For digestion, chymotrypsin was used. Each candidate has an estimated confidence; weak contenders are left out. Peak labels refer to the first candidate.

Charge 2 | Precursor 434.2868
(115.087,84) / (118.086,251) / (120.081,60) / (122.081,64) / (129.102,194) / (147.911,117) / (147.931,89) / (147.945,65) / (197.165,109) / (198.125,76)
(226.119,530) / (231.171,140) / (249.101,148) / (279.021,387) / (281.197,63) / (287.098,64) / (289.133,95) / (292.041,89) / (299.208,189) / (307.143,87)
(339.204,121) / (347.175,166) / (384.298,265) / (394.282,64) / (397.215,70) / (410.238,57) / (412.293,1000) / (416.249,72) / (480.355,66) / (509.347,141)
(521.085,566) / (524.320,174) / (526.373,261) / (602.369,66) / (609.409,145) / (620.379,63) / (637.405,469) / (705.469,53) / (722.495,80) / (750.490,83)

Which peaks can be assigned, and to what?
118.086,y1
231.171,y2
281.197,b3-H2O
299.208,b3
339.204,int IPQ
384.298,a4
394.282,b4-H2O
412.293,b4
509.347,b5
609.409,a6
620.379,b6-NH3
637.405,b6
722.495,a7
750.490,b7

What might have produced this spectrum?
KGIIPQLV (0.99)

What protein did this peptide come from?
L-lactate dehydrogenase (ldh-1, Q27888), residues 118 to 125.

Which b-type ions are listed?
b3, b4, b5, b6 and b7.

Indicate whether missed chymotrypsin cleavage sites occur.
Cleavage was missed after L7, for a total of 1.